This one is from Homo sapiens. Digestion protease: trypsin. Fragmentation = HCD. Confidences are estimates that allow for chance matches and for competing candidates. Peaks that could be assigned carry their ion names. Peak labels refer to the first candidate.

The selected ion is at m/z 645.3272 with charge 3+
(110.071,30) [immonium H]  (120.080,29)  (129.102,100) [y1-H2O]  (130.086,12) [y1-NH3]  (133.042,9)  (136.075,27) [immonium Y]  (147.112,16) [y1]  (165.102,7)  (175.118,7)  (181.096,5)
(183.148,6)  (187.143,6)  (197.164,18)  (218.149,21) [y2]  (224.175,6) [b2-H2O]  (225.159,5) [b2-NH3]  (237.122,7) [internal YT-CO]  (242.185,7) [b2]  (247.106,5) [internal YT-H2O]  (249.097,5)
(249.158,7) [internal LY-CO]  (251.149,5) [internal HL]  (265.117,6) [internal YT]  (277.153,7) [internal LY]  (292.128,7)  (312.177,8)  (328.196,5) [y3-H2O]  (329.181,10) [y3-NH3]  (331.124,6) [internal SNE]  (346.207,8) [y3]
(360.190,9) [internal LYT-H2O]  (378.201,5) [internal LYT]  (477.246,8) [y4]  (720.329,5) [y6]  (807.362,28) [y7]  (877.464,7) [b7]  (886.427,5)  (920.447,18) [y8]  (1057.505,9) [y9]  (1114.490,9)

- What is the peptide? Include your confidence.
  KLYTLEEHLSNEMQAK
Estimated confidence: very strong

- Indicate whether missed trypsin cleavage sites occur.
  1, namely after K1.

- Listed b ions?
  b2 and b7.